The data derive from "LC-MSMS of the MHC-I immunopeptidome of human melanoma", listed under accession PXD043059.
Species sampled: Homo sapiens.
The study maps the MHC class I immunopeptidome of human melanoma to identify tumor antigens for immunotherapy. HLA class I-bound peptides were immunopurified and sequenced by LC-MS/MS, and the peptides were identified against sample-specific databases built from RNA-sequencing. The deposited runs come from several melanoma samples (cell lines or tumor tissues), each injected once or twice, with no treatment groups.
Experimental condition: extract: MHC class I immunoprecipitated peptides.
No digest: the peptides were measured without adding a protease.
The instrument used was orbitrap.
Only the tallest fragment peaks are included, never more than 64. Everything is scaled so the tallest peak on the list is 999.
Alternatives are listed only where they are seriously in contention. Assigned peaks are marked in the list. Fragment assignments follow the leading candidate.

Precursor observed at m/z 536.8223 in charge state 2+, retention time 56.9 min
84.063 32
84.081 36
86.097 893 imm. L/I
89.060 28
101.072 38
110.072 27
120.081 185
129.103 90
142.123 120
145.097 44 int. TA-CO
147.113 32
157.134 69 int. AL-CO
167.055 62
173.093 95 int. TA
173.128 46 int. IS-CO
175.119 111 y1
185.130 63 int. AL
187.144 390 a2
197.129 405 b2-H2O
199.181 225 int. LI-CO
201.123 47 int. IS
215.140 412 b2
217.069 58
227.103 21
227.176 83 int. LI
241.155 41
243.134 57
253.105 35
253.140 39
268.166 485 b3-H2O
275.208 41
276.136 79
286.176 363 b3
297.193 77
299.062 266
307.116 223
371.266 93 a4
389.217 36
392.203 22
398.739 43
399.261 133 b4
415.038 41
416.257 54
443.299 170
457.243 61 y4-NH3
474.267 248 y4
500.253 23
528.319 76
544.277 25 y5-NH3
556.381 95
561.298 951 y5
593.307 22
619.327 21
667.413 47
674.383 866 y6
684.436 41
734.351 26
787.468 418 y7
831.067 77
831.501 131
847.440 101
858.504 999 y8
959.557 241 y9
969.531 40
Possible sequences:
  ITALISPTTR, very strong
Error: +1.2 ppm | Matched intensity: 75% | Bond coverage: 7 of 9 | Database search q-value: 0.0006 | Protein: Protein downstream neighbor of Son (DONSON, Q9NYP3) | Species: Homo sapiens